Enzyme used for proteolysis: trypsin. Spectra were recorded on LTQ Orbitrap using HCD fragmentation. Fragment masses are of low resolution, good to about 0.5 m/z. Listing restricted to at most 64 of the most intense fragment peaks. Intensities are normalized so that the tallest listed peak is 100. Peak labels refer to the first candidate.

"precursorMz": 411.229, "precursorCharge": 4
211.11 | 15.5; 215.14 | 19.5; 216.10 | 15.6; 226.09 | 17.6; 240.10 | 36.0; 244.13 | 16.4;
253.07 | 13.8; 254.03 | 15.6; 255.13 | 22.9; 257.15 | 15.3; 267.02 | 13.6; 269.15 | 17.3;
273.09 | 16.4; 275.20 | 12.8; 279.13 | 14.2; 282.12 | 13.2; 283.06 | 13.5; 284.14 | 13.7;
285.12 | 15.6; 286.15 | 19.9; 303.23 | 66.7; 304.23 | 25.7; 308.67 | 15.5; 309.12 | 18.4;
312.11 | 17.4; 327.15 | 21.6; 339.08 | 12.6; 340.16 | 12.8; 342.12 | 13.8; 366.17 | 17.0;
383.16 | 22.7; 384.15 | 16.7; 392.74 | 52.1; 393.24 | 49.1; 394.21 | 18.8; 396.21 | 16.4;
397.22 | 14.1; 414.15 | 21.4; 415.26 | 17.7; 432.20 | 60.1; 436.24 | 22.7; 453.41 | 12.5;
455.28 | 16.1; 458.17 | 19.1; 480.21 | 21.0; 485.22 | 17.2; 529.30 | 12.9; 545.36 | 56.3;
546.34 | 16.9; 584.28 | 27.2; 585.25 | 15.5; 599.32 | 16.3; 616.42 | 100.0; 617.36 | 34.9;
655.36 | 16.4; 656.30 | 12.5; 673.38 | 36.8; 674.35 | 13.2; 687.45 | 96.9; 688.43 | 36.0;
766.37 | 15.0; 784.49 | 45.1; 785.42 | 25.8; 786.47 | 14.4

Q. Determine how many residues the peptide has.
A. Number of residues: 16.

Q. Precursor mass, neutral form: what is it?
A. 1640.887 Da, where the mass equals 4 times (m/z − 1.00728).

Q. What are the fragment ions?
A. {"y2": 303.23, "y3": 432.20, "y4": 545.36, "y5": 616.42, "y6": 687.45, "y7": 784.49, "y7²⁺": 392.74, "y8²⁺": 436.24, "b6": 529.30, "b3-NH3": 226.09, "b4-H2O": 312.11, "b5-H2O": 383.16, "a3": 215.14, "y4 M+1": 546.34, "y5 M+1": 617.36, "y6 M+1": 688.43, "y7 M+1": 785.42}

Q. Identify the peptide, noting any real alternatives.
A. GQGSAKELSPAALEKR
Posterior probability: 99%
Alternative assignments: n/a

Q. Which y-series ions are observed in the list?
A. y2, y3, y4, y5, y6, y7 and y8.

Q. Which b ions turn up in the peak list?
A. b6.

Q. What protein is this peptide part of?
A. Surfeit locus protein 6 (SURF6, O75683), residues 130 to 145.

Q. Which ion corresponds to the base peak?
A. What appears at m/z 616.42 is y5, namely the last 5 residues (ALEKR), charge 1+.